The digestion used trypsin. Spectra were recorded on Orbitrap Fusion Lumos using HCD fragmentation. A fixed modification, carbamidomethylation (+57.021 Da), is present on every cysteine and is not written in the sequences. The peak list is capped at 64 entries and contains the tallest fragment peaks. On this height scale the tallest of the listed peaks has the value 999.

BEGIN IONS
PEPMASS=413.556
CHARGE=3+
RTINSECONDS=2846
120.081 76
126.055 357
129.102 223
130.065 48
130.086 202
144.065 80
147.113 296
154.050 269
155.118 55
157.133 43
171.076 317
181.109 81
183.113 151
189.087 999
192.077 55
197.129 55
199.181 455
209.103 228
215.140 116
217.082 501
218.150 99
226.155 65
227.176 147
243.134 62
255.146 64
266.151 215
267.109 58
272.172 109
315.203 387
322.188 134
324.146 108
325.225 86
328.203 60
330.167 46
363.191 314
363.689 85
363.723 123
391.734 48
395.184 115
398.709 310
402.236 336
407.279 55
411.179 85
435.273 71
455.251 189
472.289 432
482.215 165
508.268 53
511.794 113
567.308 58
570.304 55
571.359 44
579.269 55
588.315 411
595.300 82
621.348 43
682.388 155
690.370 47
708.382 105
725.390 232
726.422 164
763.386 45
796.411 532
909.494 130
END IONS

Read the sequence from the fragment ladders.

Precursor at m/z 413.556 and 3+, hence neutral mass 1237.646 Da.

Start at 19.018 (water plus a proton) and follow the y series from the C-terminus:
y1 147.113: +128.095 = K
y2 218.150: +71.037 = A
y3 315.203: +97.053 = P
y4 402.236: +87.033 = S
y5 588.315: +186.079 = W
y7 796.411: +208.096 = a gap that may be A + H (this step gives no order)
y8 909.494: +113.083 = L/I
Between the last y ion and the whole peptide (MH+): 329.16 = an open gap

b series | from N-terminus | start H+ (1.007):
b2 217.082: +216.075 = a gap that may be D + T, or E + S (this step gives no order)
b3 330.167: +113.085 = L/I

So far the sequence reads <216.075>LL<208.096>WSPAK, with masses in place of the unread parts. L is written for L/I.

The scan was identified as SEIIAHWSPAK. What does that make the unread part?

216.075: SE, 216.075 by calculation
208.096: AH, 208.096 by calculation
Whole peptide: calculated 1237.646 Da, measured 1237.646.

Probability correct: 0.99
Fragment matches: 129.10 = y1-H2O, 130.09 = y1-NH3, 147.11 = y1, 181.11 = internal AH-CO, 189.09 = a2, 199.18 = internal II-CO, 209.10 = internal AH, 215.14 = internal EI-CO, 217.08 = b2, 218.15 = y2, 227.18 = internal II, 243.13 = internal EI, 315.20 = y3, 322.19 = internal IAH, 324.15 = internal HW, 330.17 = b3, 363.19 = y6 2+, 395.18 = internal AHW, 398.71 = y7 2+, 402.24 = y4, 411.18 = internal HWS, 435.27 = internal IIAH, 455.25 = y8 2+, 482.22 = internal AHWS, 508.27 = internal IAHW, 511.79 = y9 2+, 567.31 = y10-H2O 2+, 570.30 = y5-H2O, 588.32 = y5, 796.41 = y7, 909.49 = y8